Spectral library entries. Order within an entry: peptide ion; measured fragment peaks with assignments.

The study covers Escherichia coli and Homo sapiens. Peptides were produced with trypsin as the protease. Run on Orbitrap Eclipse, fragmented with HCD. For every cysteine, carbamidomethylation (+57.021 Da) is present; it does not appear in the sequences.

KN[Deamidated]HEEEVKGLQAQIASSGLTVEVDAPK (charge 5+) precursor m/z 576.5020
<peaks>
{200.103, 11} [internal QA]
{201.087, 10}
{201.123, 28} [internal TV]
{214.082, 9}
{219.113, 31}
{226.118, 11} [b2-H2O]
{226.155, 18} [y2-H2O]
{227.085, 25}
{229.118, 16} [internal EV]
{244.129, 13} [b2]
{244.165, 85} [y2]
{251.150, 9}
{254.150, 13}
{272.172, 30}
{315.202, 39} [y3]
{326.134, 10}
{340.169, 31}
{347.203, 17}
{348.155, 16}
{423.241, 16}
{430.229, 26} [y4]
{446.231, 8}
{455.564, 11} [b12^3]
{456.293, 12}
{461.240, 26}
{481.241, 10}
{492.910, 10}
{494.272, 9}
{498.250, 27}
{529.298, 37} [y5]
{566.295, 15}
{582.269, 8}
{585.335, 17}
{640.330, 15} [y6-H2O]
{647.325, 14} [b11^2]
{658.341, 100} [y6]
{679.378, 12}
{682.844, 23} [b12^2]
{691.355, 13}
{706.350, 11}
{732.402, 14}
{733.406, 37}
{737.865, 11} [b13-H2O^2]
{738.362, 22} [b13-NH3^2]
{746.873, 66} [b13^2]
{750.413, 16}
{757.408, 49} [y7]
{761.406, 9}
{768.314, 8} [b6]
{803.418, 29} [b14^2]
{804.444, 30}
{821.449, 9}
{833.915, 8}
{838.934, 13} [b15^2]
{858.456, 41} [y8]
{867.375, 14} [b7]
{875.494, 8}
{908.481, 12}
{932.484, 8}
{933.486, 36}
{945.474, 8} [b18-H2O^2]
{945.971, 11} [b18-NH3^2]
{954.472, 14} [b18^2]
{1004.526, 13}
</peaks>
Probability: 90%